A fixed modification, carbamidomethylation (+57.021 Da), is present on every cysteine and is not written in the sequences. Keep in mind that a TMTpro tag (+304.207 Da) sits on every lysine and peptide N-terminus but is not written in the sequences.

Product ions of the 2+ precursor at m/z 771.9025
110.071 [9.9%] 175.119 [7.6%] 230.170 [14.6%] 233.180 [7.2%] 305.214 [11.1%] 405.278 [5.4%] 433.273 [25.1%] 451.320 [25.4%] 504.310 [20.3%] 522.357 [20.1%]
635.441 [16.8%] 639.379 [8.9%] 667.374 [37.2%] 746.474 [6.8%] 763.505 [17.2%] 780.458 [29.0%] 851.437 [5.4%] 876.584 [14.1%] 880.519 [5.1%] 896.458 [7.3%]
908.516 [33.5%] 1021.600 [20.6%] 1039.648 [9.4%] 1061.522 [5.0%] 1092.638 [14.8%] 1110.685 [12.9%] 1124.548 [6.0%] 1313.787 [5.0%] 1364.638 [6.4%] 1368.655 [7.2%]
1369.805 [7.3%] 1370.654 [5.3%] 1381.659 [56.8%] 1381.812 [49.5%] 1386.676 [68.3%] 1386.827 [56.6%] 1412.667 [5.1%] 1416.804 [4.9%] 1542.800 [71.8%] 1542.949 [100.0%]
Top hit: NSWFGISGSQR
Confidence: very likely
Precursor error: -0.4 ppm | Matched intensity: 13% | Bonds covered: 4 of 10 | From protein: Serine protease HTRA2, mitochondrial (Htra2, F7FLZ6) | Residues: 349-359 | Taxon: Rattus norvegicus | Neutral mass: 1541.790 Da | Stretches of unproven order: S2-W3, F4-G5, I6-Q10
Explained peaks:
y1	175.119
intact tag	305.214
y8	851.437
b5	896.458
y10	1124.548
precursor	1542.800
Apparently also in the isolation window: QAYIQLAK/2 at m/z 771.98, with y1 451.320, b2 504.310, y2 522.357, y3 635.441, b3 667.374, b4 780.458, y5 876.584, b5 908.516, b6 1021.600, y6 1039.648, b7 1092.638, y7 1110.685

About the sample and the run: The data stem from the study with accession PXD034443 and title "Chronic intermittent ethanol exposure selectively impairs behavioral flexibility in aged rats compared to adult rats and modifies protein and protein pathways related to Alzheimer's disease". The sample derives from Rattus norvegicus. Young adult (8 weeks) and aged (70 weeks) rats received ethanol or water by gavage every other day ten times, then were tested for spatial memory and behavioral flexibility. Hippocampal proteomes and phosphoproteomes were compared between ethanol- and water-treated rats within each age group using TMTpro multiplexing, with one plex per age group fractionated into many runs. Recorded for this sample: material: hippocampus; time: young adult (8 weeks old at start); tmt mix: ethanol gavage and water gavage rats; fraction: 14. Digestion was done with trypsin. Data acquired on Q Exactive HF.